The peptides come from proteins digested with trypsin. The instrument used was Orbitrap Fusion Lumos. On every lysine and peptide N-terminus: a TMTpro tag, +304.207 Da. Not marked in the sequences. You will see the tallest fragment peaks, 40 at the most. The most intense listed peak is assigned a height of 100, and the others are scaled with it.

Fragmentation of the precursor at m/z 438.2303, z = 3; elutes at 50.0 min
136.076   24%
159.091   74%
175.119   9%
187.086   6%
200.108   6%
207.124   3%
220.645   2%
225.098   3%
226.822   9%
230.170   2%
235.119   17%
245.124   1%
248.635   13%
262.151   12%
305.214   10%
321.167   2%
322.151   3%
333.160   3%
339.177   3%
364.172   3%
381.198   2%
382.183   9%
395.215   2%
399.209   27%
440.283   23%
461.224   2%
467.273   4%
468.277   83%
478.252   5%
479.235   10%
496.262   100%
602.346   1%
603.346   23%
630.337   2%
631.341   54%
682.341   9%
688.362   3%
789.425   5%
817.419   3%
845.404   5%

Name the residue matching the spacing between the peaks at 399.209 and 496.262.
A difference of 97.053 is observed; it matches proline (P), residue mass 97.053.

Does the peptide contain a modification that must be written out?
Negative.

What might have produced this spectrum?
- YYWPHSR, confident, 99%

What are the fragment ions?
136.076: immonium Y, 159.091: immonium W, 175.119: y1, 200.108: y3^2+, 207.124: internal-PH-CO, 225.098: internal-HS, 235.119: internal-PH, 245.124: y2-NH3, 248.635: y4^2+, 262.151: y2, 305.214: cleaved tag, 322.151: internal-PHS, 333.160: y5-NH3^2+, 381.198: y3-H2O, 382.183: y3-NH3, 399.209: y3, 440.283: a1, 468.277: b1, 478.252: y4-H2O, 479.235: y4-NH3, 496.262: y4, 603.346: a2, 631.341: b2, 682.341: y5, 789.425: a3, 817.419: b3, 845.404: y6

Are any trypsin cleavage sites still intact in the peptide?
There are none.

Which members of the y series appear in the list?
y1, y2, y3, y4, y5 and y6.

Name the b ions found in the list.
b1, b2 and b3.

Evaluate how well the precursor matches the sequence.
The calculated m/z comes out at 438.2301, for an error of +0.4 ppm.